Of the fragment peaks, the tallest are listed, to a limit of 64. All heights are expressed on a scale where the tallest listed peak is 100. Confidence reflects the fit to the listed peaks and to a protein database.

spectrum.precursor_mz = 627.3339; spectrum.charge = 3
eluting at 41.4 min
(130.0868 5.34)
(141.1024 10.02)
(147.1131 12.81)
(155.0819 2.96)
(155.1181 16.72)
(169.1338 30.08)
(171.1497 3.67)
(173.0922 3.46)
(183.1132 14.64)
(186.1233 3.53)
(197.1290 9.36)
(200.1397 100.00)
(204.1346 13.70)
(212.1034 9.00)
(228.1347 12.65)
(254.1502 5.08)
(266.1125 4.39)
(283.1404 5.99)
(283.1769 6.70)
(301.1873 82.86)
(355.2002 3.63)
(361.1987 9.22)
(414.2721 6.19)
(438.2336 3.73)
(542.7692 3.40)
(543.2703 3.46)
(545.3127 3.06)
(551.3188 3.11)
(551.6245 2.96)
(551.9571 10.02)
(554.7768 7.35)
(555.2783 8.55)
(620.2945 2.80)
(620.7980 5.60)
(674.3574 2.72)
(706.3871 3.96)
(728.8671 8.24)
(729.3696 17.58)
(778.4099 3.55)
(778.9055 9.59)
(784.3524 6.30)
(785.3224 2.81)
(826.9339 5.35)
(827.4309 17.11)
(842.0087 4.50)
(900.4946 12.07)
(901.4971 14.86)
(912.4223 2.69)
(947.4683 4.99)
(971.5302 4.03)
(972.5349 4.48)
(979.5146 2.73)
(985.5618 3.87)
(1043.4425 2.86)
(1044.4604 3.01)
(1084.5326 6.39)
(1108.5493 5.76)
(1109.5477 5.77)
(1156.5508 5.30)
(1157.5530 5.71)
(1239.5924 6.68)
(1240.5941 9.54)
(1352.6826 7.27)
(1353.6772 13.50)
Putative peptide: NIPVGTTIHC(+57.02)IEMLPGK [high]
Modified residues: carbamidomethylation on C10; Chemical formula: C82H138N22O24S2; Precursor mass error: +5.5 ppm; Backbone bonds with an ion: 11 of 16; Measured neutral mass: 1878.980 Da
Fragment matches: 130.09 [y1-17], 147.11 [y1], 155.08 [internal PG], 169.13 [internal PV-28], 186.12 [y2-18], 197.13 [internal PV], 200.14 [a2], 204.13 [y2], 228.13 [b2], 254.15 [internal PVG], 283.18 [y3-18], 301.19 [y3], 355.20 [internal PVGT], 414.27 [y4], 542.77 [y9^2], 543.27 [y9^2 isotope], 545.31 [y5], 551.62 [y15^3], 674.36 [y6], 728.87 [y13^2], 778.41 [y14^2], 826.93 [y15^2], 947.47 [y8], 1084.53 [y9]

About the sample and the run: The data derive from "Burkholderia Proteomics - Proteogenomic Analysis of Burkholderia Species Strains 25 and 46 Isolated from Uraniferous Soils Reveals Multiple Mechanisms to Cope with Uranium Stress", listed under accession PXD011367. The sample was sourced from Burkholderia sp. H5.7(2011). Conditions of this sample: strain: SRS-46; genome: SAMN08567954; material: cells; treatment: untreated (no uranium); dose: 0 µM uranium; time: 1 day; medium: 4 M medium with 0.04% yeast extract. Enzymatic digestion was performed using trypsin. Instrument = Q Exactive.